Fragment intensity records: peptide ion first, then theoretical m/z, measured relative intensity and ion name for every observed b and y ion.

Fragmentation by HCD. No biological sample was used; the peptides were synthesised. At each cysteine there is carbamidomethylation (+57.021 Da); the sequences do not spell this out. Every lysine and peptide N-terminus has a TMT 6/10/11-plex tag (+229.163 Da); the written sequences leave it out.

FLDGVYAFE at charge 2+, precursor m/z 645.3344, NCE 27
148.06   11% = y1; 295.13   38% = y2; 366.17   4% = y3;
529.23   4% = y4; 605.35   4% = b3; 662.37   10% = b4;
761.44   78% = b5; 924.50   53% = b6; 995.54   100% = b7;
1142.61   9% = b8

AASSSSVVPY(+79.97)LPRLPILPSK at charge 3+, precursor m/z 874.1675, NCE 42
280.68   1% = y3++; 301.21   46% = b1; 372.24   32% = b2;
376.28   34% = y1; 459.28   20% = b3; 463.31   11% = y2;
546.31   12% = b4; 560.36   100% = y3; 625.41   12% = y9++;
633.34   15% = b5; 673.44   27% = y4; 681.96   3% = y10++;
720.37   43% = b6; 786.53   3% = y5; 812.92   11% = b13++;
819.44   45% = b7; 852.00   17% = y12++; 869.46   3% = b14++;
883.58   26% = y6; 901.53   6% = y13++; 918.51   48% = b8;
996.67   5% = y7; 1031.07   2% = b17++; 1125.13   2% = y18++;
1249.82   4% = y9; 1258.59   3% = b10; 1702.99   6% = y12

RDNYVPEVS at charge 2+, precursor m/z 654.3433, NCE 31
106.05   2% = y1; 205.12   10% = y2; 334.16   2% = y3;
386.27   2% = b1; 389.71   12% = b4++; 431.21   39% = y4;
439.24   43% = b5++; 487.77   12% = b6++; 501.30   6% = b2;
530.28   2% = y5; 552.29   100% = b7++; 601.82   40% = b8++;
615.34   2% = b3; 778.40   7% = b4; 877.47   29% = b5;
1103.57   9% = b7

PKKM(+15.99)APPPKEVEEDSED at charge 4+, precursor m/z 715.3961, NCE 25
134.04   26% = y1; 263.09   15% = y2; 347.92   4% = b3+++;
350.12   8% = y3; 420.61   19% = b5+++; 452.96   8% = b6+++;
465.15   4% = y4; 594.19   7% = y5; 630.41   10% = b5++;
636.75   10% = b9+++; 679.76   21% = b10+++; 712.78   55% = b11+++;
723.23   7% = y6; 755.80   56% = b12+++; 798.81   47% = b13+++;
800.38   8% = y12++; 837.16   55% = b14+++; 866.17   100% = b15+++;
909.18   63% = b16+++

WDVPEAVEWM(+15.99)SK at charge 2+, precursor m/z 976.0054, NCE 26
376.28   9% = y1; 416.25   17% = b1; 463.31   11% = y2;
531.28   84% = b2; 610.34   6% = y3; 630.34   100% = b3;
661.34   5% = y9++; 710.87   1% = y10++; 727.40   3% = b4;
796.42   14% = y4; 856.44   11% = b5; 925.47   13% = y5;
927.48   7% = b6; 1024.53   5% = y6; 1026.55   12% = b7;
1095.57   7% = y7; 1155.59   15% = b8; 1224.61   3% = y8;
1321.67   67% = y9; 1341.67   4% = b9; 1420.73   30% = y10;
1488.70   3% = b10; 1535.76   11% = y11; 1575.74   2% = b11

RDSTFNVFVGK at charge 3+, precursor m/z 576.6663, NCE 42
193.64   1% = b1++; 251.15   9% = b2++; 294.67   2% = b3++;
345.19   5% = b4++; 376.28   20% = y1; 386.27   3% = b1;
418.73   13% = b5++; 433.30   100% = y2; 475.75   97% = b6++;
501.30   3% = b2; 525.28   15% = b7++; 532.37   56% = y3;
588.33   1% = b3; 598.82   5% = b8++; 679.43   31% = y4;
689.38   3% = b4; 778.50   4% = y5; 836.45   5% = b5;
950.49   25% = b6; 1049.56   4% = b7; 1196.63   2% = b8

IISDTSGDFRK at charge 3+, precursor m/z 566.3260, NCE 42
266.69   2% = y2++; 340.23   100% = y3++; 343.25   30% = b1;
376.28   24% = y1; 456.34   10% = b2; 469.77   1% = y6++;
520.29   13% = y7++; 543.37   4% = b3; 621.32   3% = y9++;
658.40   14% = b4; 677.86   5% = y10++; 679.45   4% = y3;
759.45   2% = b5; 903.50   1% = b7; 1018.53   7% = b8;
1039.57   1% = y7; 1241.63   2% = y9

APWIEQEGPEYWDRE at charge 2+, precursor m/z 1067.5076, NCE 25
301.21   100% = b1; 304.16   47% = y2; 398.26   3% = b2;
419.19   5% = y3; 584.34   8% = b3; 605.27   6% = y4;
697.42   14% = b4; 768.33   16% = y5; 826.47   18% = b5;
868.88   2% = y13++; 917.41   49% = y14++; 954.52   6% = b6;
993.98   13% = b14++; 1051.45   36% = y8; 1083.57   27% = b7;
1140.59   5% = b8; 1180.49   3% = y9; 1308.55   6% = y10;
1366.68   5% = b10; 1437.59   3% = y11; 1529.75   2% = b11;
1550.68   2% = y12; 1833.81   5% = y14

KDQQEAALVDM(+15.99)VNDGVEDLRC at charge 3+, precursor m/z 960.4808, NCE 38
179.05   4% = y1; 294.22   1% = b1++; 335.15   4% = y2;
351.73   30% = b2++; 415.76   6% = b3++; 448.23   52% = y3;
479.79   14% = b4++; 544.31   53% = b5++; 563.26   7% = y4;
579.83   75% = b6++; 587.43   4% = b1; 615.35   100% = b7++;
671.89   36% = b8++; 692.30   4% = y5; 702.46   8% = b2;
721.42   8% = b9++; 778.94   25% = b10++; 791.37   2% = y6;
830.51   2% = b3; 848.39   32% = y7; 852.46   2% = b11++;
958.57   2% = b4; 963.42   5% = y8; 1077.46   9% = y9;
1087.61   4% = b5; 1158.65   6% = b6; 1176.53   4% = y10;
1229.69   6% = b7; 1342.77   3% = b8

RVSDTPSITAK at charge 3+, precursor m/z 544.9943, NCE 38
193.64   3% = b1++; 274.68   2% = y3++; 286.69   2% = b3++;
344.20   100% = b4++; 376.28   44% = y1; 386.27   2% = b1;
394.73   18% = b5++; 423.27   4% = y6++; 443.25   6% = b6++;
447.31   55% = y2; 486.77   48% = b7++; 543.31   16% = b8++;
548.36   98% = y3; 593.84   8% = b9++; 629.35   2% = b10++;
661.44   18% = y4; 687.40   17% = b4; 748.48   18% = y5;
788.45   6% = b5; 845.53   11% = y6; 946.58   9% = y7;
972.53   13% = b7; 1085.62   2% = b8